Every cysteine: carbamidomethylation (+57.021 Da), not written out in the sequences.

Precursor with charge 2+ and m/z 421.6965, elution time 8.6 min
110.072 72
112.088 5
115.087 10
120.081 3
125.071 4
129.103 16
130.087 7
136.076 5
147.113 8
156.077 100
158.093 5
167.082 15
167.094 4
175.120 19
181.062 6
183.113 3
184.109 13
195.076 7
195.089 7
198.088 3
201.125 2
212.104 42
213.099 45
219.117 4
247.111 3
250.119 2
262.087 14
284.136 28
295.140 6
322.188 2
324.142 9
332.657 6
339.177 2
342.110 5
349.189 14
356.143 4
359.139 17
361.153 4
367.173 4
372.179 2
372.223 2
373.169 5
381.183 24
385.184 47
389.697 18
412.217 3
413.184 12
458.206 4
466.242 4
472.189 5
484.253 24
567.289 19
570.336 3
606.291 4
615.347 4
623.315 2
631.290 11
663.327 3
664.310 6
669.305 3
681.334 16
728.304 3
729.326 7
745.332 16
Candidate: PNM(ox)VTAGH
Reliability: 0.99
Could also be: nothing close
Modified residues: oxidation on M3
Chemical formula: C34H55N11O12S
Calculated monoisotopic mass: 841.3752 Da
Precursor mass error: +3.8 ppm
Share of listed intensity explained: 72%
Bonds covered: 7 of 7
Precursor neutral mass: 841.378 Da
Order taken from the database: none
Peak annotations: y1 at 156.08, y2 at 213.10, y3 at 284.14, y4 at 385.18, y5 at 484.25, y6 at 631.29, y7 at 745.33, y7++ at 373.17, b2 at 212.10, b3 at 359.14, b4 at 458.21, y2-H2O at 195.09, y4-H2O at 367.17, y5-H2O at 466.24, y6-CH4SO at 567.29, y7-CH4SO at 681.33, y7-NH3 at 728.30, b2-NH3 at 195.08, b3-CH4SO at 295.14, b3-NH3 at 342.11, b7-CH4SO at 623.32, b7-H2O at 669.31, a2 at 184.11, precursor-CH4SO++ at 389.70, precursor-NH3++ at 413.18, int(VT-H2O) at 183.11, int(VT) at 201.13, int(M(ox)V-CO) at 219.12, int(M(ox)V) at 247.11, int(NM(ox)) at 262.09, int(NM(ox)V) at 361.15, immonium H at 110.07

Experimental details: The sample was obtained from Homo sapiens. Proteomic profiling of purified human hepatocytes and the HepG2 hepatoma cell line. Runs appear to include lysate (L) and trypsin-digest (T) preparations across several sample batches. Recorded for this sample: method: Q Exactive, LC-MS/MS. Ions fragmented via HCD.